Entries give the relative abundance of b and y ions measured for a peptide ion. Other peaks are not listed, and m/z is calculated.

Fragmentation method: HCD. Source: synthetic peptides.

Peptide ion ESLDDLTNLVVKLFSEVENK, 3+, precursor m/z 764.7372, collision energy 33
-----
147.113: I = 60 y1
217.082: I = 40 b2
261.156: I = 100 y2
390.198: I = 37 y3
445.193: I = 11 b4
489.267: I = 29 y4
547.298: I = 17 y9(2+)
596.832: I = 26 y10(2+)
618.309: I = 11 y5
646.366: I = 9 y11(2+)
705.341: I = 43 y6
759.930: I = 14 y13(2+)
810.454: I = 97 y14(2+)
852.410: I = 74 y7
866.996: I = 40 y15(2+)
924.509: I = 43 y16(2+)
965.494: I = 66 y8
982.023: I = 100 y17(2+)
1038.565: I = 43 y18(2+)
1093.589: I = 46 y9
1192.657: I = 57 y10
1291.726: I = 29 y11
-----

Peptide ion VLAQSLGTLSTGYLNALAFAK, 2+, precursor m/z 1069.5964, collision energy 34
-----
147.113: I = 15 y1
213.160: I = 94 b2
218.150: I = 30 y2
284.197: I = 34 b3
365.218: I = 48 y3
412.255: I = 20 b4
436.255: I = 81 y4
499.287: I = 24 b5
549.340: I = 44 y5
612.372: I = 11 b6
620.377: I = 32 y6
669.393: I = 4 b7
734.420: I = 51 y7
770.441: I = 7 b8
847.504: I = 34 y8
883.525: I = 3 b9
970.557: I = 3 b10
1010.567: I = 17 y9
1067.588: I = 51 y10
1168.636: I = 42 y11
1255.668: I = 100 y12
1291.689: I = 4 b13
1368.752: I = 41 y13
1469.800: I = 23 y14
1526.821: I = 76 y15
1639.905: I = 19 y16
1726.937: I = 22 y17
-----

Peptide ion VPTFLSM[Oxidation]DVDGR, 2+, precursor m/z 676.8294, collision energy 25
-----
175.119: I = 2 y1
197.128: I = 14 b2
232.140: I = 27 y2
298.176: I = 9 b3
347.167: I = 5 y3
445.245: I = 10 b4
446.236: I = 7 y4
454.711: I = 2 y8(2+)
528.245: I = 3 y9(2+)
558.329: I = 11 b5
561.263: I = 5 y5
578.769: I = 8 y10(2+)
627.295: I = 100 y11(2+)
708.298: I = 6 y6
792.396: I = 1 b7
795.330: I = 34 y7
907.423: I = 5 b8
908.414: I = 21 y8
1006.491: I = 2 b9
1055.483: I = 14 y9
1121.518: I = 8 b10
1156.530: I = 19 y10
1253.583: I = 2 y11
-----

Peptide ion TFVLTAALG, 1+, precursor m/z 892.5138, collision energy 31
-----
189.123: I = 15 y2
249.123: I = 86 b2
348.192: I = 100 b3
461.276: I = 24 b4
545.329: I = 7 y6
562.324: I = 16 b5
633.361: I = 27 b6
704.398: I = 44 b7
-----

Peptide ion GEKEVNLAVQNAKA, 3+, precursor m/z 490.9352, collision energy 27
-----
187.071: I = 6 b2
218.150: I = 12 y2
289.187: I = 4 y3
315.682: I = 10 y6(2+)
329.164: I = 12 b6(2+)
385.706: I = 14 b7(2+)
403.230: I = 18 y4
421.224: I = 8 b8(2+)
531.289: I = 48 y5
543.277: I = 8 b5
630.357: I = 100 y6
642.867: I = 10 y12(2+)
657.320: I = 50 b6
691.375: I = 10 b13(2+)
701.394: I = 50 y7
770.404: I = 34 b7
814.478: I = 6 y8
841.441: I = 20 b8
-----

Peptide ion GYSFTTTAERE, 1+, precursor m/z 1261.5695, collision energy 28
-----
304.162: I = 100 y2
308.124: I = 9 b3
433.204: I = 12 y3
504.241: I = 19 y4
556.240: I = 8 b5
605.289: I = 18 y5
706.337: I = 13 y6
758.336: I = 8 b7
807.384: I = 13 y7
829.373: I = 7 b8
954.453: I = 13 y8
958.415: I = 6 b9
1041.485: I = 5 y9
1114.516: I = 77 b10
-----

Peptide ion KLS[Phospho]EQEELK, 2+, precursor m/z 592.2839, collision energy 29
-----
147.113: I = 79 y1
242.186: I = 65 b2
260.197: I = 100 y2
389.239: I = 12 y3
518.282: I = 14 y4
538.227: I = 12 b4
646.341: I = 22 y5
775.383: I = 32 y6
795.328: I = 19 b6
924.371: I = 56 b7
942.382: I = 31 y7
1037.455: I = 18 b8
1055.466: I = 12 y8
-----

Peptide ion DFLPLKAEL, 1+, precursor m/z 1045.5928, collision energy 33
-----
263.103: I = 61 b2
332.182: I = 1 y3
376.187: I = 41 b3
460.277: I = 72 y4
473.239: I = 36 b4
573.361: I = 6 y5
586.324: I = 7 b5
670.413: I = 100 y6
714.419: I = 2 b6
783.497: I = 8 y7
785.456: I = 38 b7
914.498: I = 18 b8
930.566: I = 2 y8
-----